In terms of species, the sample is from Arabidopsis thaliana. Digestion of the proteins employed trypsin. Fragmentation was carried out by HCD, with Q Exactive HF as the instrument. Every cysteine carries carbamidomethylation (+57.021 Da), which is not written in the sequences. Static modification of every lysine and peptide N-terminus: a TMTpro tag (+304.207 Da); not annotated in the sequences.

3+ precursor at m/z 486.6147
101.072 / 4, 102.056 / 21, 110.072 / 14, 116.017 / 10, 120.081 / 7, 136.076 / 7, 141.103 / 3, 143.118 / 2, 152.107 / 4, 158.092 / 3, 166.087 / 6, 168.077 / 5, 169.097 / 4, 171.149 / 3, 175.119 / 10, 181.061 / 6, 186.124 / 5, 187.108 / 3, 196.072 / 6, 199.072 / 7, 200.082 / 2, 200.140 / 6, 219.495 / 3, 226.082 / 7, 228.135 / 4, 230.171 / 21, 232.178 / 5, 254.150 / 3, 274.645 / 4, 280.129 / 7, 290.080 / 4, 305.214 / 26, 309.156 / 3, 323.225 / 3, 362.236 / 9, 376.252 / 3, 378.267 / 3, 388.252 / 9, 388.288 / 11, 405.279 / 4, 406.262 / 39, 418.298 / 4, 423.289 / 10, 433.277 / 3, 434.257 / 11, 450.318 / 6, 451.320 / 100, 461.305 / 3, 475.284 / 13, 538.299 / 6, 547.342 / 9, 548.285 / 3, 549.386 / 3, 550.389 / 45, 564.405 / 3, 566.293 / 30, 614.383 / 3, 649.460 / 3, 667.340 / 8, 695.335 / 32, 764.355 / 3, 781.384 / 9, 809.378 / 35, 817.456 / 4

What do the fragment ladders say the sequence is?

Precursor record: m/z 486.6147 | charge 3+ | neutral mass 1456.822 Da.

y ladder, starting at 19.018 for water plus a proton, read from the C-terminus:
y1 451.320: +432.302 = K(+304.21)
y2 550.389: +99.069 = V
y3 649.460: +99.071 = V
From the final y ion to the full peptide (MH+): 808.37 = residues left unassigned

The b-ion series, read from the N-terminus, with a start of 1.007 (one proton):
b1 406.262: +405.255 = T with the terminal +304.21
b2 566.293: +160.031 = C(+57.02)
b3 695.335: +129.042 = E
b4 809.378: +114.043 = N
MH+ minus water minus the last b ion: 630.44 = residues left unassigned

matched_peptide = TCENVVK; calculated_mass = 1456.820 Da.

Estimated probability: 99%
Ions assigned:
  451.320 y1
  550.389 y2
  406.262 b1
  809.378 b4
  695.335 b3
  566.293 b2
  305.214 tag ion
  102.056 imm(E)
  781.384 a4
  667.340 a3
  538.299 a2
  290.080 int. CE
  548.285 b2-H2O
  378.267 a1
  649.460 y3